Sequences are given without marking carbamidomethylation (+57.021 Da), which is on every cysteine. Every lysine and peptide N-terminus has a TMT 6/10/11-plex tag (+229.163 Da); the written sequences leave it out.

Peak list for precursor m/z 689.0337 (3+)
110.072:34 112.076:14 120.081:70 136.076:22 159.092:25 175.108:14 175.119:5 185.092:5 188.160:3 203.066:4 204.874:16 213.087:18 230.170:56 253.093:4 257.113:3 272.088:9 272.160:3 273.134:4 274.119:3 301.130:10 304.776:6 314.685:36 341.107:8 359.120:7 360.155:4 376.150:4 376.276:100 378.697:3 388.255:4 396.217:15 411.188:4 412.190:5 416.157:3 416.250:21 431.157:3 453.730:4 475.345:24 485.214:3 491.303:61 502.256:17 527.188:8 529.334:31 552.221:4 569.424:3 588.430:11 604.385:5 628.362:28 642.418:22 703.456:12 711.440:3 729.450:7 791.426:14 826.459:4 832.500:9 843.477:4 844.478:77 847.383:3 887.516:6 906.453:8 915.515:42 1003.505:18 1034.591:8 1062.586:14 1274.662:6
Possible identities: {"WLLSDAFPDYHDK": 0.99}
Chemical formula: C92[13C]8H143N19[15N]2O26
Intensity explained: 81%
Bonds covered: 12 of 12
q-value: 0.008
Observed mass: 2064.079 Da
Residues whose order the peaks leave open: none
Marked peaks:
- 110.072: H immonium
- 120.081: F immonium
- 136.076: Y immonium
- 159.092: W immonium
- 185.092: int(PD-CO)
- 203.066: int(SD)
- 213.087: int(PD)
- 230.170: intact tag
- 253.093: int(HD)
- 273.134: int(YH-CO)
- 301.130: int(YH)
- 314.685: y(3)^2
- 360.155: int(FPD)
- 376.150: int(PDY)
- 376.276: y(1)
- 388.255: a(1)
- 396.217: y(4)^2
- 416.157: int(DYH)
- 416.250: b(1)
- 453.730: y(5)^2
- 491.303: y(2)
- 502.256: y(6)^2
- 529.334: b(2)
- 628.362: y(3)
- 642.418: b(3)
- 711.440: b(4)-H2O
- 729.450: b(4)
- 791.426: y(4)
- 844.478: b(5)
- 887.516: a(6)
- 906.453: y(5)
- 915.515: b(6)
- 1003.505: y(6)
- 1034.591: a(7)
- 1062.586: b(7)
- 1274.662: b(9)

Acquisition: Organism: Platynereis dumerilii. Recorded for this sample: material: head; time: immature; mixed in run: new moon and free-running full moon, immature heads. Protease for the digest: trypsin. These are HCD spectra acquired on Q Exactive.